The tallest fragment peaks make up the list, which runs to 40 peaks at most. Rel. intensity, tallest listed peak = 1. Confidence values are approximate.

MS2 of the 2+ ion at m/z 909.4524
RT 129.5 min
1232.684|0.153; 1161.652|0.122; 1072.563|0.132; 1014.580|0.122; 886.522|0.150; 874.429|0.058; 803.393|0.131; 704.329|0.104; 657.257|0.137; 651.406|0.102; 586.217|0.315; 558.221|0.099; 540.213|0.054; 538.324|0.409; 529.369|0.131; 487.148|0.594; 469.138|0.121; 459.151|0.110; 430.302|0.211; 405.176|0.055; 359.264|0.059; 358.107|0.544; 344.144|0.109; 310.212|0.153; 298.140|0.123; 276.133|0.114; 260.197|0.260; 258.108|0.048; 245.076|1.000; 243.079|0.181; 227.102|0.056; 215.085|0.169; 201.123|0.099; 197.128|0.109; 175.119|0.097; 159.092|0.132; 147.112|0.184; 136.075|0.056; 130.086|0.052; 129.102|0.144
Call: C(pyrocam)VDEVAFQEEVVAVLK 0.75
Precursor neutral mass: 1816.890 Da
What each peak is: 147.112 y1; 260.197 y2; 359.264 y3; 430.302 y4; 529.369 y5; 886.522 y8; 1014.580 y9; 1161.652 y10; 1232.684 y11; 243.079 b2; 358.107 b3; 487.148 b4; 586.217 b5; 657.257 b6; 129.102 y1-H2O; 130.086 y1-NH3; 469.138 b4-H2O; 215.085 a2; 459.151 a4; 558.221 a5; 245.076 int. DE; 258.108 int. QE; 276.133 int. FQ; 344.144 int. VDE; 405.176 int. FQE

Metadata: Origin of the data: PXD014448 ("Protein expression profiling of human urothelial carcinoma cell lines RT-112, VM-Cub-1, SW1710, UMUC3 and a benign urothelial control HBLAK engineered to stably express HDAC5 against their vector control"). Organism: Homo sapiens. Conditions of this sample: strain: UM-UC-3; material: cultured cells; genotype: empty vector control; health: urothelial carcinoma; medium: DMEM GlutaMAX with 10% fetal calf serum. Digestion protease: trypsin. Which instrument and fragmentation? Q Exactive and HCD.